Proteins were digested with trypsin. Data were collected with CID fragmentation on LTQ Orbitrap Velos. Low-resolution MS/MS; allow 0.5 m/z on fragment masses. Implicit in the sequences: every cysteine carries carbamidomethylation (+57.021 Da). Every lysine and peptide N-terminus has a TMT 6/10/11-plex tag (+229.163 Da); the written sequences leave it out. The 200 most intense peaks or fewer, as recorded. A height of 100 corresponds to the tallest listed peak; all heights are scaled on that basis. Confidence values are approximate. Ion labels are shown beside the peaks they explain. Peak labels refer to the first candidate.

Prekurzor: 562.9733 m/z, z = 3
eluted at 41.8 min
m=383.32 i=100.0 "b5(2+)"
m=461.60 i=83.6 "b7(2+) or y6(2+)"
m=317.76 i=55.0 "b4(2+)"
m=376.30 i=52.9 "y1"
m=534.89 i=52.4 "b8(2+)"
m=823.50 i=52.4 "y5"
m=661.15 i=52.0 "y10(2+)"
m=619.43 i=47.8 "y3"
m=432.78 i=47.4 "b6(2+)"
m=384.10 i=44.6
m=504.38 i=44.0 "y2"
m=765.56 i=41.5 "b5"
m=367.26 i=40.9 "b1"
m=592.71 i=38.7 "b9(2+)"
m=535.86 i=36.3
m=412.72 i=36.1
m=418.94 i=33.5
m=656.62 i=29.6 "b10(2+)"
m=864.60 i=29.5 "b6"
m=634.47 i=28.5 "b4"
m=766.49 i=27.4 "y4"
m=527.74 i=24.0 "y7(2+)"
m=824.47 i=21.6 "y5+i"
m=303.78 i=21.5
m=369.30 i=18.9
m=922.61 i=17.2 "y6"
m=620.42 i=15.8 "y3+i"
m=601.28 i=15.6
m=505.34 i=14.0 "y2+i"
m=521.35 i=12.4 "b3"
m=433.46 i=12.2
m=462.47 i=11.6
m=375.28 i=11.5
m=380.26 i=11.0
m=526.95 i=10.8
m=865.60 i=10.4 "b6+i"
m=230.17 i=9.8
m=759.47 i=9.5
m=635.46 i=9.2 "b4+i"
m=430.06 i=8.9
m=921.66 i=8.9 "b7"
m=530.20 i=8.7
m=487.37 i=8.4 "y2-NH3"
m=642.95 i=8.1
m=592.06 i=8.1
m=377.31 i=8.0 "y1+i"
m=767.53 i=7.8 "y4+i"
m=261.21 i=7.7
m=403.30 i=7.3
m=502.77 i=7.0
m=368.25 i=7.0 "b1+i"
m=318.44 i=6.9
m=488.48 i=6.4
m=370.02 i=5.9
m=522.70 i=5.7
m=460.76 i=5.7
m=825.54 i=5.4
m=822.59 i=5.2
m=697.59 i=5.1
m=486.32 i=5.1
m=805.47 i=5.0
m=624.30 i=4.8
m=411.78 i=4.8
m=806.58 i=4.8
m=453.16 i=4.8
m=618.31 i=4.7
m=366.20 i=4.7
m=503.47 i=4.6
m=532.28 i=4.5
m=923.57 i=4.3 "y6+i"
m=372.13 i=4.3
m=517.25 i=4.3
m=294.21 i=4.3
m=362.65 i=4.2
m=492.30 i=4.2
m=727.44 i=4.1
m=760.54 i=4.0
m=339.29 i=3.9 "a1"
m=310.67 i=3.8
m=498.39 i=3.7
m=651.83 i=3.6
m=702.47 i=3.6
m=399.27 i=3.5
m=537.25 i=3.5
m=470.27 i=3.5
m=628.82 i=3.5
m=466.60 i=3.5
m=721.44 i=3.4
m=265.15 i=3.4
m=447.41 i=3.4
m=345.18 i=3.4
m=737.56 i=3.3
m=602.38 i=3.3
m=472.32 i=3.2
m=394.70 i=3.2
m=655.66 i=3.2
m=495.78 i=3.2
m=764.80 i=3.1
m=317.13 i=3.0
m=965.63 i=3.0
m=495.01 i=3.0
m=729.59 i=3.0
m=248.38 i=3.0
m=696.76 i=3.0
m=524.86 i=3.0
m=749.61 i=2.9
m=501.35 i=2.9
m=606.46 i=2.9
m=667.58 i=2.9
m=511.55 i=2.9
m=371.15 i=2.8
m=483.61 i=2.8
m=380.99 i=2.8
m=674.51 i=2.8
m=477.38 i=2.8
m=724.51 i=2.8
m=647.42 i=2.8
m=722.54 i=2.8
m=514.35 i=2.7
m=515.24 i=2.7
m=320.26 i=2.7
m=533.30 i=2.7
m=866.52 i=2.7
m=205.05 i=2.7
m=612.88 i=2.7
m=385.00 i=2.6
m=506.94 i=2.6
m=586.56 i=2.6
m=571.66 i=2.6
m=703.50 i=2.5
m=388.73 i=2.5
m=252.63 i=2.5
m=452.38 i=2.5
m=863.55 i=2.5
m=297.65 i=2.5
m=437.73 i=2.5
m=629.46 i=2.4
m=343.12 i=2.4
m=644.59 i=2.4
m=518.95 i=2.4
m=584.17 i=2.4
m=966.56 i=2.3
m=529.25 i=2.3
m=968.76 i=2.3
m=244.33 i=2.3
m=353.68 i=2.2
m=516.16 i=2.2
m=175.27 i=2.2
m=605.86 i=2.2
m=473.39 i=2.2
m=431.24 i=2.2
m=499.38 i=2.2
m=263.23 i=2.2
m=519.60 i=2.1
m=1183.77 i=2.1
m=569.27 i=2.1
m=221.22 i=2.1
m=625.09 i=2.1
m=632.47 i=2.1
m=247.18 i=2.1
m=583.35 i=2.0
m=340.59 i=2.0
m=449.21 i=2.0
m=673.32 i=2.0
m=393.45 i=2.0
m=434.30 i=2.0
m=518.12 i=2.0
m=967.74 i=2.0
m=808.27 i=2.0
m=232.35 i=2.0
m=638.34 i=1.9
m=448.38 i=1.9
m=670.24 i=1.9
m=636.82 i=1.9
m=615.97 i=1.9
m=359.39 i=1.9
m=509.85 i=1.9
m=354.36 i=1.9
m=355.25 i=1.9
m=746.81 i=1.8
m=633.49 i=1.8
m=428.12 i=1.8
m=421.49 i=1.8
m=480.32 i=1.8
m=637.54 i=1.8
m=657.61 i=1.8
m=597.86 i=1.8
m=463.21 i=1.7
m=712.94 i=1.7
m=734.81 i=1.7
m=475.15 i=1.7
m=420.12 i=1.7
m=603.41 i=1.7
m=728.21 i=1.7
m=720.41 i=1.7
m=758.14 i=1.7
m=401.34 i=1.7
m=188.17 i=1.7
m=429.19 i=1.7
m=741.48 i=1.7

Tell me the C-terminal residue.
Residue: lysine (K).

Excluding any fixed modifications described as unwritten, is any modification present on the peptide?
Yes. Reportable: oxidation on M8.

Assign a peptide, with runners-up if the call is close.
{"HPGIMVGM[Oxidation]DQK": "secure"}

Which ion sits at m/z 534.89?
m/z 534.89 represents b8(2+), namely the first 8 residues (HPGIMVGM), charge 2+.